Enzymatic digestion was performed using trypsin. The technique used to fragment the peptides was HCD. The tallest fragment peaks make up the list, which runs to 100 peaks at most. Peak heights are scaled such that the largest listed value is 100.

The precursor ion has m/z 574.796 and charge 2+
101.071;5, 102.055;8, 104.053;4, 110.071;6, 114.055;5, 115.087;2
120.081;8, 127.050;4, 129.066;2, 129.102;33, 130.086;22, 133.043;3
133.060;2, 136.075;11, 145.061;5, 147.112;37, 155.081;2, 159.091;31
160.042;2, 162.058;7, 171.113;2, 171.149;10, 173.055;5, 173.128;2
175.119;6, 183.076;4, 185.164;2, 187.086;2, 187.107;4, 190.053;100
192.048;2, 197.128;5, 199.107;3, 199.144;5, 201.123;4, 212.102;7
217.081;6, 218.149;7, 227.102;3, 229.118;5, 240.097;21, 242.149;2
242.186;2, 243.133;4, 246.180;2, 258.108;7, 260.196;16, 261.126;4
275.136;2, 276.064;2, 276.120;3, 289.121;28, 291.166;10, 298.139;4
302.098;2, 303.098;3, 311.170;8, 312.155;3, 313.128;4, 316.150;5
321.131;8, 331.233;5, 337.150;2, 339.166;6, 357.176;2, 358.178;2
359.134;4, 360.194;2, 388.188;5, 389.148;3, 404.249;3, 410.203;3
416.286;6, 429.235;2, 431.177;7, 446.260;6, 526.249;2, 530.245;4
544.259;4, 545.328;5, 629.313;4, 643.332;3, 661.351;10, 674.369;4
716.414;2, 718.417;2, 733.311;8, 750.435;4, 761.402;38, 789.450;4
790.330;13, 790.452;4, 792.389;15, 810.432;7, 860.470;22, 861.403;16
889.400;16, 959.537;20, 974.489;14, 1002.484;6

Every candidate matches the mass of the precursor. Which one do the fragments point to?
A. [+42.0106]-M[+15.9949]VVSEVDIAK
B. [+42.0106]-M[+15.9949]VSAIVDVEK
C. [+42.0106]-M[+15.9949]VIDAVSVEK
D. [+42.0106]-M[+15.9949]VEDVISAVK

Option A, [+42.0106]-M[+15.9949]VVSEVDIAK. Matching b and y ions: 13 for A, 6 for B, 6 for C and 8 for D.

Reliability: very high
Peak assignments: 102.055 -> imm E, 104.053 -> imm M, 129.102 -> y(1)-H2O+, 130.086 -> y(1)-NH3+, 147.112 -> y(1)+, 162.058 -> a(1)+, 171.149 -> internal VV-CO, 187.107 -> internal VS, 190.053 -> b(1)+, 199.144 -> internal VV, 201.123 -> y(2)-NH3+, 217.081 -> internal SE, 218.149 -> y(2)+, 229.118 -> internal EV, 261.126 -> a(2)+, 289.121 -> b(2)+, 298.139 -> internal VSE-H2O, 316.150 -> internal VSE, 331.233 -> y(3)+, 360.194 -> a(3)+, 388.188 -> b(3)+, 429.235 -> y(4)-NH3+, 431.177 -> internal SEVD, 446.260 -> y(4)+, 545.328 -> y(5)+, 674.369 -> y(6)+, 761.402 -> y(7)+, 860.470 -> y(8)+, 959.537 -> y(9)+, 974.489 -> a(9)+, 1002.484 -> b(9)+